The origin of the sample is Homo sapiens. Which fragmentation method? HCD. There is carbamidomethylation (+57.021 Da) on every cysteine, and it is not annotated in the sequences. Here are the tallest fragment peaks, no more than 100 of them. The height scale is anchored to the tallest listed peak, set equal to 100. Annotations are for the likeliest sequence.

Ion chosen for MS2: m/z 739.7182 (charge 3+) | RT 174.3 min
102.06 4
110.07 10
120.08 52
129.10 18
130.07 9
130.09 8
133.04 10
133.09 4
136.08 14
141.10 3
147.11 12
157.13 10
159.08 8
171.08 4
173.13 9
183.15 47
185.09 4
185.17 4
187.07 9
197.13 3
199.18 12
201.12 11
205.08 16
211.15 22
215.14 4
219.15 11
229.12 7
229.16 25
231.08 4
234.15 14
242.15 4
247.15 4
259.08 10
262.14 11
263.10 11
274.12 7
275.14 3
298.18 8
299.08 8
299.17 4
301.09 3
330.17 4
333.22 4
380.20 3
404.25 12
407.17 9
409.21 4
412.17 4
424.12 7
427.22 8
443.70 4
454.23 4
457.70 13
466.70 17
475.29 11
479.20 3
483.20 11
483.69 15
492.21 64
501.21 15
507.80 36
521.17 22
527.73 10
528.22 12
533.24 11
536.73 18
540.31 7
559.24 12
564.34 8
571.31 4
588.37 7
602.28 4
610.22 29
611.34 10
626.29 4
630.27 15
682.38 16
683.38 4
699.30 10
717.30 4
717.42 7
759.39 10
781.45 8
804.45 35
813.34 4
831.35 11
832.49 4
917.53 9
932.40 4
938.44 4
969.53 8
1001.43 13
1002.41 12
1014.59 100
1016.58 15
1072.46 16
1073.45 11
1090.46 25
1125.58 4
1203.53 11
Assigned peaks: 147.11 is y1 | 234.15 is y2 | 333.22 is y3 | 404.25 is y4 | 475.29 is y5 | 588.37 is y6 | 717.42 is y7 | 804.45 is y8 | 917.53 is y9 | 1014.59 is y10 | 507.80 is y10++ | 564.34 is y11++ | 831.35 is b7 | 932.40 is b8 | 466.70 is b8++ | 1090.46 is b10 | 1203.53 is b11 | 602.28 is b11++ | 129.10 is y1-H2O | 130.09 is y1-NH3 | 813.34 is b7-H2O | 407.17 is b7-H2O++ | 457.70 is b8-H2O++ | 1001.43 is b9-H2O | 1002.41 is b9-NH3 | 501.21 is b9-H2O++ | 1072.46 is b10-H2O | 1073.45 is b10-NH3 | 536.73 is b10-H2O++ | 159.08 is internal-AS | 173.13 is internal-IS-CO | 183.15 is internal-LP-CO | 201.12 is internal-IS | 211.15 is internal-LP | 242.15 is internal-AAV | 274.12 is internal-CI | 298.18 is internal-PIS | 330.17 is internal-ISE | 427.22 is internal-PISE | 611.34 is internal-PISEIA | 102.06 is imm. E | 110.07 is imm. H | 120.08 is imm. F | 133.04 is imm. C(cam)
Putative IDs:
#1 HCIFASN[+0.9840]TSALPISEIAAVSK, probability 99%
Modified residues: deamidation on N7
Calculated monoisotopic mass: 2216.1147 Da
Mass error: +8.1 ppm
Cleavages seen: 13 of 20
Protein: Trifunctional enzyme subunit alpha, mitochondrial (HADHA, P40939)
Residues the ladder does not order: H1-N7, S9-A10